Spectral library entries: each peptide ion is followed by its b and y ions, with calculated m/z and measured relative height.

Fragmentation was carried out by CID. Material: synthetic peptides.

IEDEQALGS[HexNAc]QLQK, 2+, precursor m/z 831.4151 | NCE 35
m=243.134 h=30 b2
m=275.171 h=80 y2
m=358.161 h=70 b3
m=388.255 h=180 y3
m=432.227 h=10 y6++
m=487.203 h=90 b4
m=488.769 h=10 y7++
m=516.314 h=240 y4
m=615.262 h=220 b5
m=652.838 h=10 y10++
m=686.299 h=430 b6
m=774.873 h=120 y12++
m=799.383 h=999 b7
m=806.425 h=80 y5
m=856.405 h=220 b8
m=863.447 h=370 y6
m=976.531 h=100 y7
m=1047.568 h=60 y8
m=1175.627 h=20 y9
m=1387.659 h=10 b11
m=1515.717 h=10 b12

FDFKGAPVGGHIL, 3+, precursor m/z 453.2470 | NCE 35
m=191.626 h=10 y3++
m=245.186 h=20 y2
m=248.648 h=60 y5++
m=263.103 h=120 b2
m=333.666 h=40 b6++
m=346.708 h=490 y7++
m=382.245 h=959 y3
m=410.171 h=160 b3
m=410.737 h=10 y9++
m=431.727 h=260 b8++
m=439.266 h=90 y4
m=460.237 h=20 b9++
m=474.785 h=40 y10++
m=496.288 h=999 y5
m=538.266 h=20 b4
m=548.319 h=490 y11++
m=557.277 h=120 b11++
m=595.287 h=190 b5
m=605.833 h=170 y12++
m=613.819 h=90 b12++
m=666.325 h=310 b6
m=692.409 h=80 y7
m=763.377 h=30 b7
m=820.468 h=20 y9
m=862.446 h=20 b8

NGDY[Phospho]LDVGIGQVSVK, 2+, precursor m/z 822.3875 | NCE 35
m=287.099 h=20 b3
m=333.213 h=70 y3
m=365.727 h=10 y7++
m=432.282 h=70 y4
m=443.771 h=20 y9++
m=501.285 h=20 y10++
m=530.128 h=110 b4
m=557.827 h=20 y11++
m=560.340 h=40 y5
m=617.362 h=609 y6
m=643.212 h=120 b5
m=679.342 h=20 y12++
m=730.446 h=140 y7
m=736.855 h=50 y13++
m=758.239 h=240 b6
m=765.366 h=50 y14++
m=787.467 h=999 y8
m=857.308 h=310 b7
m=886.536 h=230 y9
m=914.329 h=60 b8
m=1001.563 h=340 y10
m=1027.413 h=220 b9
m=1084.435 h=30 b10
m=1114.647 h=150 y11
m=1212.493 h=70 b11
m=1311.562 h=110 b12
m=1357.676 h=40 y12
m=1398.594 h=20 b13
m=1497.662 h=40 b14

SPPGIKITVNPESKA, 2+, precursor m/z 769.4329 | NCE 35
m=218.150 h=13 y2
m=282.145 h=26 b3
m=305.182 h=182 y3
m=339.166 h=65 b4
m=423.222 h=13 y8++
m=434.225 h=104 y4
m=452.250 h=324 b5
m=504.298 h=52 b10++
m=531.277 h=441 y5
m=543.811 h=52 y10++
m=580.345 h=117 b6
m=617.346 h=117 b12++
m=628.864 h=104 y12++
m=645.320 h=389 y6
m=660.862 h=285 b13++
m=677.390 h=999 y13++
m=693.429 h=324 b7
m=724.909 h=908 b14++
m=725.917 h=791 y14++
m=744.389 h=104 y7
m=794.477 h=117 b8
m=845.436 h=337 y8
m=893.545 h=363 b9
m=958.520 h=467 y9
m=1007.588 h=986 b10
m=1086.615 h=506 y10
m=1104.641 h=26 b11
m=1199.699 h=65 y11
m=1233.684 h=493 b12
m=1256.721 h=571 y12
m=1320.716 h=428 b13
m=1353.774 h=402 y13